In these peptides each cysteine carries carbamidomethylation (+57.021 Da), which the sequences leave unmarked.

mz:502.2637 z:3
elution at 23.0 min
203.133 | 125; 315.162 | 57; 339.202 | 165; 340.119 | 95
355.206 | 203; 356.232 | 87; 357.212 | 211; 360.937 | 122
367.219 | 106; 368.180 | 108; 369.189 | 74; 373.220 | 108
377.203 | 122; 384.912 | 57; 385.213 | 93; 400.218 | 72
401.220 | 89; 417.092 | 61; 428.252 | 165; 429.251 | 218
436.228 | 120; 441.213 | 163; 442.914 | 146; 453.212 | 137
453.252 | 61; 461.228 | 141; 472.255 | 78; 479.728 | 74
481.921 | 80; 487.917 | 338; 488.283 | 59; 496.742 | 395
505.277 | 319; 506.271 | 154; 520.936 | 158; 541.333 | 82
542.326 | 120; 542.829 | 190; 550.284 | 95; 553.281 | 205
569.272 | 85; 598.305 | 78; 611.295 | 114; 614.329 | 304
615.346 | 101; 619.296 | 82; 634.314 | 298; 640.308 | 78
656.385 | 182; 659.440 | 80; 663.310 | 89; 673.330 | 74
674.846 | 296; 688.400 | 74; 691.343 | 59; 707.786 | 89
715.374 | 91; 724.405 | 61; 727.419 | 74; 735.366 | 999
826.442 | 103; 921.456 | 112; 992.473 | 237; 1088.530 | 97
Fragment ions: [(921.456, "y8"), (461.228, "y8(2+)"), (992.473, "y9 +A"), (496.742, "y9(2+)"), (553.281, "y10(2+) +L"), (400.218, "b4"), (1088.530, "y10-NH3"), (724.405, "b8-H2O")]
First choice: SAQILASALAEM[Oxidation]QR - weak
Precursor neutral mass: 1503.769 Da

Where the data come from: Organism(s): Ovis aries. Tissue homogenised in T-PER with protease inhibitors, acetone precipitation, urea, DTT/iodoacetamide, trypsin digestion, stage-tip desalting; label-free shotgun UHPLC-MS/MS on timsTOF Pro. Proteolytic enzyme: trypsin. MS/MS acquired on timsTOF Pro.